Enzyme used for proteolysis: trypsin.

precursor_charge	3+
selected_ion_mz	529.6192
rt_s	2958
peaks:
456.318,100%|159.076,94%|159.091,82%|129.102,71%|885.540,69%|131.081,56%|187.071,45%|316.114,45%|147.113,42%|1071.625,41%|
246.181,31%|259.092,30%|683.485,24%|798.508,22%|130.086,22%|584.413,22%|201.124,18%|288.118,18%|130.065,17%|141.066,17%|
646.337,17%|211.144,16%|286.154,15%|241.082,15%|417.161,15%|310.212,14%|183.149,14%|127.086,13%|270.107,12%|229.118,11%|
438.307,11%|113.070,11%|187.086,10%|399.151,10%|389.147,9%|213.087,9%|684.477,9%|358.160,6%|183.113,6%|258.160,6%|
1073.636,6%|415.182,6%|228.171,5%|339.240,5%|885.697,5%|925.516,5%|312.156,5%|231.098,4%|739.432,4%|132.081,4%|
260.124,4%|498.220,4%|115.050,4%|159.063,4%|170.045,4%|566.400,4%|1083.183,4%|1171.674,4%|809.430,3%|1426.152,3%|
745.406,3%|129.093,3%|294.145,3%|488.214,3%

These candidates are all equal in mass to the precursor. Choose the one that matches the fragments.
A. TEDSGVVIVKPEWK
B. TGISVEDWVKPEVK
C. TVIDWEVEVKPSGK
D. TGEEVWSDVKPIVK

Option D, TGEEVWSDVKPIVK. Matched ions (b and y): 2 for A, 3 for B, 2 for C and 11 for D.

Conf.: firm
Peak annotations: 129.102 (y1-H2O); 130.086 (y1-NH3); 131.081 (a2); 141.066 (b2-H2O); 147.113 (y1); 159.076 (b2); 159.091 (Imm-W); 183.149 (int PI-CO); 187.071 (int GE); 201.124 (int EV-CO); 211.144 (int PI); 228.171 (y2-H2O); 229.118 (int EV); 231.098 (int EE-CO); 241.082 (int EE-H2O); 246.181 (y2); 258.160 (int VW-CO); 259.092 (int EE); 260.124 (a3); 270.107 (b3-H2O); 286.154 (int VW); 288.118 (b3); 310.212 (int PIV); 316.114 (int GEE); 339.240 (int KPI); 358.160 (int EEV); 389.147 (int WSD); 399.151 (b4-H2O); 415.182 (int GEEV); 417.161 (b4); 438.307 (y4-H2O); 456.318 (y4); 488.214 (int VWSD); 498.220 (b5-H2O); 584.413 (y5); 683.485 (y6); 798.508 (y7); 885.540 (y8); 1071.625 (y9)